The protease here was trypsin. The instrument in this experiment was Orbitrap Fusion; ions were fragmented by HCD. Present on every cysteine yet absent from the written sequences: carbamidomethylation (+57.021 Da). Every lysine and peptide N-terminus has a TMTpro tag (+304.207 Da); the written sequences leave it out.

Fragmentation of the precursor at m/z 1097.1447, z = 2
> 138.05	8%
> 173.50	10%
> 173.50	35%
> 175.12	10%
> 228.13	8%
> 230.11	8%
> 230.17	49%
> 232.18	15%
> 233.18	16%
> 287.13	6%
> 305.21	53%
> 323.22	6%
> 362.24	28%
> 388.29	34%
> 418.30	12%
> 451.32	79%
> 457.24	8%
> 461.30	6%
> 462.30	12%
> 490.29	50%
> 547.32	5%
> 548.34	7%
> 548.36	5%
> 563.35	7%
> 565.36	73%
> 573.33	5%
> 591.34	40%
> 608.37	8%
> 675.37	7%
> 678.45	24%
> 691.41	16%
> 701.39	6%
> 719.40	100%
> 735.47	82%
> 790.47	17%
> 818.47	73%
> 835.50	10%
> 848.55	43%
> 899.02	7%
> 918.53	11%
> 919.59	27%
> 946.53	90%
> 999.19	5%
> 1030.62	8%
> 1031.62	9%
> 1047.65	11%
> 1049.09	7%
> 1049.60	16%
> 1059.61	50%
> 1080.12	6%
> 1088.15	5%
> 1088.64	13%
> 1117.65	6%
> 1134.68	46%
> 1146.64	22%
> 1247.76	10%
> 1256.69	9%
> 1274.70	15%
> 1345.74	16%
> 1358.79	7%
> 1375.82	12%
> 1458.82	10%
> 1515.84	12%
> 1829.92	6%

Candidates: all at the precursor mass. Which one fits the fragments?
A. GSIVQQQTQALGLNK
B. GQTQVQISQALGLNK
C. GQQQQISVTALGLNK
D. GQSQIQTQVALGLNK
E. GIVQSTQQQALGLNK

The answer is B. Count of matched b and y ions: 13 for A, 22 for B, 12 for C, 16 for D and 13 for E.

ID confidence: very strong
Peak assignments:
451.32: y1
565.36: y2
678.45: y3
735.47: y4
848.55: y5
919.59: y6
1047.65: y7
1134.68: y8
1247.76: y9
1375.82: y10
362.24: b1
490.29: b2
591.34: b3
719.40: b4
818.47: b5
946.53: b6
1059.61: b7
1146.64: b8
1274.70: b9
1345.74: b10
1458.82: b11
1515.84: b12
548.34: y2-NH3
1030.62: y7-NH3
1117.65: y8-NH3
1358.79: y10-NH3
573.33: b3-H2O
701.39: b4-H2O
1256.69: b9-H2O
462.30: a2
563.35: a3
691.41: a4
790.47: a5
918.53: a6
1031.62: a7
1088.15: precursor-H2O^2
1088.64: precursor-NH3^2
228.13: internal QV
230.11: internal QT
287.13: internal SQA
457.24: internal QTQV
305.21: whole tag